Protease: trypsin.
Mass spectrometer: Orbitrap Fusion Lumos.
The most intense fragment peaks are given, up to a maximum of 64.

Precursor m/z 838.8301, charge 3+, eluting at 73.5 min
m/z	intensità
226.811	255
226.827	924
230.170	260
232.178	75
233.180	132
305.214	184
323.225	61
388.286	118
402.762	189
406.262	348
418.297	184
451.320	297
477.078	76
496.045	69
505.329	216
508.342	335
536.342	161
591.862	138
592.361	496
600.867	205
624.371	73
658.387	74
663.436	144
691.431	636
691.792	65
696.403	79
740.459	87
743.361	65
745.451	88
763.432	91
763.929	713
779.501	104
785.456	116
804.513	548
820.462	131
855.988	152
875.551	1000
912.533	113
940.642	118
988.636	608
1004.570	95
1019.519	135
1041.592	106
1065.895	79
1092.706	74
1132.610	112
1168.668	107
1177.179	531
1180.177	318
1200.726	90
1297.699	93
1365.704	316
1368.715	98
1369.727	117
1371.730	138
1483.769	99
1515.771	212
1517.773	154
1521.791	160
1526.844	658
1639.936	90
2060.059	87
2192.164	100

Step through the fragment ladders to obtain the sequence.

Precursor: m/z 838.8301; charge: 3+; neutral mass: 2513.468 Da.

Start at 19.018 (water plus a proton) and follow the y series from the C-terminus:
y1 451.320: +432.302 = K(+304.21)
y2 508.342: +57.022 = G
y3 940.642: +432.300 = K(+304.21)
y5 1200.726: +260.084 = a gap that may be E + M (this step gives no order)
y ion 1526.844: +326.118 = a mass that would fit Y + Y
y ion 1639.936: +113.092 = L/I
From the last y ion to the whole peptide (MH+): 874.54 = unidentified residues

The b series is read from the N-terminus and starts from a proton (1.007):
b1 406.262: +405.255 = T with the terminal +304.21
b2 505.329: +99.067 = V
b3 592.361: +87.032 = S
b4 691.431: +99.070 = V
b5 804.513: +113.082 = L/I
b6 875.551: +71.038 = A
b7 988.636: +113.085 = L/I

Together the steps give [TMTpro]-TVSVLAL<gap 326.118><gap 260.084>K[TMTpro]GK[TMTpro], with each open stretch written as its mass. Read L as L or I.

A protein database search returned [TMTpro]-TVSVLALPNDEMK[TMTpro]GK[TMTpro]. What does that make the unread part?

326.118: PND, 326.123 by calculation
260.084: EM, 260.083 by calculation
The peptide's calculated mass is 2513.471 Da.

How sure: confident, 99%
Annotation: {"305.214": "whole tag", "406.262": "b1", "451.320": "y1", "505.329": "b2", "508.342": "y2", "536.342": "y4(2+)", "591.862": "y5-H2O(2+)", "592.361": "b3", "600.867": "y5(2+)", "658.387": "y6(2+)", "663.436": "a4", "691.431": "b4", "763.929": "y8(2+)", "804.513": "b5", "820.462": "y9(2+)", "855.988": "y10(2+)", "875.551": "b6", "912.533": "y11(2+)", "940.642": "y3", "988.636": "b7", "1019.519": "int. PNDEMK[TMTpro]", "1200.726": "y5", "1526.844": "y8", "1639.936": "y9"}